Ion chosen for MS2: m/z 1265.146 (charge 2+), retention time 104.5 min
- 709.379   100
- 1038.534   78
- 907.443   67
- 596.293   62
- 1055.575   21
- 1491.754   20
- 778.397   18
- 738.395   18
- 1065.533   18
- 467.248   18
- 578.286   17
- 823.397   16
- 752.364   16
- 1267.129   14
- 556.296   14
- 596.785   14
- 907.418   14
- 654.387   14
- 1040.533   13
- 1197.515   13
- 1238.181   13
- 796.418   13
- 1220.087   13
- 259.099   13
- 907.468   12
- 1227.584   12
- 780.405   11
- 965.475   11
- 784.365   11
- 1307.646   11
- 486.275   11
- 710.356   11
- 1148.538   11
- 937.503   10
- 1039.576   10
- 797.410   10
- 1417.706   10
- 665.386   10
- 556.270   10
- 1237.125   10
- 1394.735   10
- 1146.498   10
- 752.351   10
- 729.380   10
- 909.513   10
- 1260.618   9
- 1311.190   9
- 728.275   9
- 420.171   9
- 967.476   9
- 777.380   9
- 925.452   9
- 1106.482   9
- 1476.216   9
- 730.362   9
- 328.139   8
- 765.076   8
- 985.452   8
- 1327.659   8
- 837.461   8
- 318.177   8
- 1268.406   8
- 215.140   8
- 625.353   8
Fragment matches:
- y6, 752.351
- y7 +A, 823.397
- y9 +EL, 1065.533
- y13, 1491.754
- b4, 467.248
- b5 +E, 596.293
- b6 +L, 709.379
- b7 +S, 796.418
- b8 +E, 925.452
- b9 +L, 1038.534
- b5-H2O, 578.286
- b7-H2O, 778.397
- b8-H2O, 907.443
Possible peptides:
1) (pyro)-QLLEELSELPVMVELASDFLDR (90%)
Formula: C113H181N25O38S; Theoretical neutral mass: 2528.2720 Da; Intensity explained: 44%; Cleavages seen: 9 of 21; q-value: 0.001; Measured neutral mass: 2528.277 Da; Residues whose order the peaks leave open: Q1-E4, P10-V13, E14-L15, S17-R22

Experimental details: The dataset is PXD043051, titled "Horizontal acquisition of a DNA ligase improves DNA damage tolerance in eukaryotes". In terms of species, the sample is from Adineta vaga. Experimental condition: material: whole animal soluble protein extract. The peptides come from proteins digested with trypsin. Acquired on timsTOF Pro.